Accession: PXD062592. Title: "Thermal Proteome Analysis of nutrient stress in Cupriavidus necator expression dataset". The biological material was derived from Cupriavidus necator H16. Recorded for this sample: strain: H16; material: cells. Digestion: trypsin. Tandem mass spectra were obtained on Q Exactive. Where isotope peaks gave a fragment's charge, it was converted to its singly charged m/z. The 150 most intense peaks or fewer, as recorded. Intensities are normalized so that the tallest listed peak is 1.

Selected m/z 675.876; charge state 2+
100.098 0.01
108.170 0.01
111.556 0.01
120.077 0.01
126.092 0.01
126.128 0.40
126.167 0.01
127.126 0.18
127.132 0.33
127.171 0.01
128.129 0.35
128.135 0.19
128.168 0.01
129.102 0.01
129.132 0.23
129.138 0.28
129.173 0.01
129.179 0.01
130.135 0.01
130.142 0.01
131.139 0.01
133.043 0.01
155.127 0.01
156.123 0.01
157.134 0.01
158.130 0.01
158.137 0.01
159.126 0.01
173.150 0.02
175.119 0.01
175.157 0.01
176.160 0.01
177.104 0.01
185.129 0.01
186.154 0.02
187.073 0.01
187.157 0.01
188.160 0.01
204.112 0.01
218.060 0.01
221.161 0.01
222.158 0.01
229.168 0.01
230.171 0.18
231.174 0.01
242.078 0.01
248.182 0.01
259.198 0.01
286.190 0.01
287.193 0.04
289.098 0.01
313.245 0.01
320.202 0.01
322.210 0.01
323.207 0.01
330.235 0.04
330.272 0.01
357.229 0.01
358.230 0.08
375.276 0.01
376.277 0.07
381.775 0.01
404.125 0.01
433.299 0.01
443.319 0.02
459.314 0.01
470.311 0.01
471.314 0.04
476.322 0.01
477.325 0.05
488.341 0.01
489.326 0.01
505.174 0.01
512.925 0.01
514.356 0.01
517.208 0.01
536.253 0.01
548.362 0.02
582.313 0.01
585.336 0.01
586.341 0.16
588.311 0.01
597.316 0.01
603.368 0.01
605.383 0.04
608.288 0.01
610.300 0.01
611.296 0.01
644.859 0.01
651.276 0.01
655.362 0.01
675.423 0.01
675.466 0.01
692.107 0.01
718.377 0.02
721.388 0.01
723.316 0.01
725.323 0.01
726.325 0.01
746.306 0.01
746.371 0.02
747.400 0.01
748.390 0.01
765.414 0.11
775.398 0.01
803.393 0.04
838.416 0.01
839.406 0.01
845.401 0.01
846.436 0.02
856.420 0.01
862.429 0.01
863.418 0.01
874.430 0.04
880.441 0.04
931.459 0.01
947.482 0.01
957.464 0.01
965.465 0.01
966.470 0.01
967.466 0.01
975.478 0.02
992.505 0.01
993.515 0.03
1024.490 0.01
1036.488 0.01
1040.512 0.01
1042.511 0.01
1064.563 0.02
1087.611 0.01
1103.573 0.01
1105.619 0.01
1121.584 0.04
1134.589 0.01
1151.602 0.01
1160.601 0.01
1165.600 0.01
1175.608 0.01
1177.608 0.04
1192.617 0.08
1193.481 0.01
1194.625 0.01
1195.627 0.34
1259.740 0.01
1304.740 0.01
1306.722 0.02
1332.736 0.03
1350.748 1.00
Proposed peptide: [TMT6plex]-GALDC[Carbamidomethyl]GATK[TMT6plex]
Probability: 99%
Next best: none
Theoretical neutral mass: 1349.7379 Da
Intensity explained: 83%
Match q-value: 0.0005
From protein: Malic enzyme (NADP) (maeB, Q0KCX7)
Neutral mass: 1349.737 Da
Interpreted peaks: 376.277: y1+, 477.325: y2+, 548.362: y3+, 605.383: y4+, 765.414: y5+, 880.441: y6+, 1064.563: y8+, 287.193: b1+, 358.230: b2+, 471.314: b3+, 586.341: b4+, 746.371: b5+, 803.393: b6+, 874.430: b7+, 975.478: b8+, 459.314: y2-H2O+, 747.400: y5-H2O+, 748.390: y5-NH3+, 862.429: y6-H2O+, 863.418: y6-NH3+, 856.420: b7-H2O+, 957.464: b8-H2O+, 259.198: a1+, 330.235: a2+, 443.319: a3+, 718.377: a5+, 775.398: a6+, 846.436: a7+, 947.482: a8+, 1350.748: p+, 289.098: internal-C[Carbamidomethyl]GA, 404.125: internal-DC[Carbamidomethyl]GA, 133.043: imm(C(cam)), 230.171: tag ion, 126.128: tag reporter, 127.126: tag reporter, 127.132: tag reporter, 128.129: tag reporter, 128.135: tag reporter, 129.132: tag reporter, 129.138: tag reporter, 130.135: tag reporter, 130.142: tag reporter, 131.139: tag reporter, 231.174: tag ion M+1